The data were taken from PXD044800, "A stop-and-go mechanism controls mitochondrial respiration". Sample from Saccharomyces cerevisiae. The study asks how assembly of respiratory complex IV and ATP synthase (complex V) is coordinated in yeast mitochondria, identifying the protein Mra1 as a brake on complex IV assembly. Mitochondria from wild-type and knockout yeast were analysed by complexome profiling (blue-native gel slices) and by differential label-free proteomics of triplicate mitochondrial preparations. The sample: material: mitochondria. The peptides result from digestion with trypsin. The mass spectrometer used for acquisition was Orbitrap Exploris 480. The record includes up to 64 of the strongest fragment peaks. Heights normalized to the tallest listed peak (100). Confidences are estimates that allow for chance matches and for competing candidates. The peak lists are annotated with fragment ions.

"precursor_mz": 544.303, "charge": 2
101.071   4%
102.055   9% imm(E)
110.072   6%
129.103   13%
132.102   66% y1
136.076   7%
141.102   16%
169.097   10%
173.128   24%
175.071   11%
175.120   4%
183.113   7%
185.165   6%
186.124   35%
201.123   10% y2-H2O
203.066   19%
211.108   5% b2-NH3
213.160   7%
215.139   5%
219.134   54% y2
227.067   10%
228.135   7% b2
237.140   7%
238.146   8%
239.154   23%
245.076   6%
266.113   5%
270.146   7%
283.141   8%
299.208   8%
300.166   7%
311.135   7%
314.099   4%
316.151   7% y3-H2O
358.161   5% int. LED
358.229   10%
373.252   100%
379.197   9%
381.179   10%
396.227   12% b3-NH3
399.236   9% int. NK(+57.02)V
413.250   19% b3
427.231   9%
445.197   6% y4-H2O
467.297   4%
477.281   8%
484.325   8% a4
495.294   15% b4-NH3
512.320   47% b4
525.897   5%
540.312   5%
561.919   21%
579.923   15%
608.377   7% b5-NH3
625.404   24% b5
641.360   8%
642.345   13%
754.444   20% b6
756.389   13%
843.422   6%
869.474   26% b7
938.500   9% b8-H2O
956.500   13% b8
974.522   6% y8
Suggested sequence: LNK(+57.02)VLEDSI - fairly confident, 90%
Modifications: carbamidomethylation on K3
Molecular formula: C47H82N12O17
Monoisotopic mass: 1086.5921 Da
Intensity explained: 43%
Bond coverage: 8 of 8
Protein match: ATP synthase subunit 5, mitochondrial (ATP5, P09457)
Position in protein: 204-212
Precursor neutral mass: 1086.591 Da